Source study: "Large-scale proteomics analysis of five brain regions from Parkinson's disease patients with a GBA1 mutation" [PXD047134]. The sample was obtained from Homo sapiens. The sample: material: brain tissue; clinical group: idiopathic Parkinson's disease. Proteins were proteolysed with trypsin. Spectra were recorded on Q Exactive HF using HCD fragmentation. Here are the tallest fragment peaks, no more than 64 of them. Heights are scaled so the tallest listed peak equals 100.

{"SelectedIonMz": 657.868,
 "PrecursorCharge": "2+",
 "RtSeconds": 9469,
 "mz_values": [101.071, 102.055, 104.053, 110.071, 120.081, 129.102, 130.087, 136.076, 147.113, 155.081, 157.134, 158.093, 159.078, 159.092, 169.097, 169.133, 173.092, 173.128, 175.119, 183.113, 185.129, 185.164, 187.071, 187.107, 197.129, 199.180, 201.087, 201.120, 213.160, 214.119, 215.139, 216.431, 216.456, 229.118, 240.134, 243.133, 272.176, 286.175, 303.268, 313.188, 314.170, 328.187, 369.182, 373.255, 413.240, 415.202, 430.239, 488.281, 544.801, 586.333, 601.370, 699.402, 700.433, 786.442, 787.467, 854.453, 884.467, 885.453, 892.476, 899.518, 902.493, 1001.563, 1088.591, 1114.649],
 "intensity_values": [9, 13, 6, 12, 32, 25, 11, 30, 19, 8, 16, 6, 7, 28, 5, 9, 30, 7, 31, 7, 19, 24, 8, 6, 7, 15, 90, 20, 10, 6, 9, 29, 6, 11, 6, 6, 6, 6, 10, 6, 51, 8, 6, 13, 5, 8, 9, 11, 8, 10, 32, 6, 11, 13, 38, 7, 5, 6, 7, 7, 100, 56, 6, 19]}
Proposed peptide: AELVDSVLDVVR - 99%
Modifications: none | Calculated mass: 1313.7191 Da | Share of listed intensity explained: 56% | Bonds covered: 9 of 11 | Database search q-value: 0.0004 | Specificity: one end was not made by the enzyme | Residues whose order the peaks leave open: A1-E2
Fragment annotation: 102.055 [E immonium], 158.093 [y_1-NH3], 169.097 [internal-SV-H2O], 173.092 [a_2], 175.119 [y_1], 185.164 [internal-LV-CO], 187.107 [internal-SV], 201.087 [b_2], 213.160 [internal-LV], 215.139 [internal-EL-CO], 229.118 [internal-LD], 243.133 [internal-EL], 286.175 [a_3], 314.170 [b_3], 328.187 [internal-LVD], 373.255 [y_3], 413.240 [b_4], 488.281 [y_4], 601.370 [y_5], 700.433 [y_6], 787.467 [y_7], 902.493 [y_8], 1001.563 [y_9], 1114.649 [y_10]